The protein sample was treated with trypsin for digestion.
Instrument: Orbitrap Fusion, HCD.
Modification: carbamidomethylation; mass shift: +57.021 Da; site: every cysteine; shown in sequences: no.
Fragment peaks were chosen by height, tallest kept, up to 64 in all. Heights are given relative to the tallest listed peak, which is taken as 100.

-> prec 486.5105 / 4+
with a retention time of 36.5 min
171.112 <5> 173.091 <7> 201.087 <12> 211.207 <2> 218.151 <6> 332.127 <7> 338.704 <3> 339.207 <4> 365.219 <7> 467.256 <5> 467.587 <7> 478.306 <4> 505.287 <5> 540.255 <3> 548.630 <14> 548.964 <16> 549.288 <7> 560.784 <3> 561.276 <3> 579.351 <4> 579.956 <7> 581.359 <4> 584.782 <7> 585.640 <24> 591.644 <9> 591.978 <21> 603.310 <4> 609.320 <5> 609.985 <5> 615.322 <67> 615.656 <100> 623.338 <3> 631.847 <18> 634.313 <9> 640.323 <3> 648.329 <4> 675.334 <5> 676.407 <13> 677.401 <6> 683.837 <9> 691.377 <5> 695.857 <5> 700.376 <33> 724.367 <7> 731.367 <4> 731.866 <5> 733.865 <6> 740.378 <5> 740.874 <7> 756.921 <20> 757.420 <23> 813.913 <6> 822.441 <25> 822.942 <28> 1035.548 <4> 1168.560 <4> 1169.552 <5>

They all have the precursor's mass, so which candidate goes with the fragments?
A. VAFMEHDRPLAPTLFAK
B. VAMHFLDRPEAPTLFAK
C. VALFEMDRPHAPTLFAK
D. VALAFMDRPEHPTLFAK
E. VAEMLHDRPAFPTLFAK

Result: E, VAEMLHDRPAFPTLFAK.

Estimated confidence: 99%
Ions assigned: b2 = 171.112; int AE-CO = 173.091; int AE = 201.087; y2 = 218.151; int AEM = 332.127; y6(2+) = 338.704; y3 = 365.219; y12(3+) = 467.256; y12(3+) 13C = 467.587; y4 = 478.306; y14(3+) = 548.630; y14(3+) 13C = 548.964; b10(2+) = 560.784; y5 = 579.351; y15(3+) = 591.644; y16(3+) = 615.322; y16(3+) 13C = 615.656; y11-NH3(2+) = 623.338; y11(2+) = 631.847; b11(2+) = 634.313; y6 = 676.407; y12-H2O(2+) = 691.377; y12(2+) = 700.376; b13-H2O(2+) = 724.367; y13(2+) = 756.921; y13(2+) 13C = 757.420; y14(2+) = 822.441; y14(2+) 13C = 822.942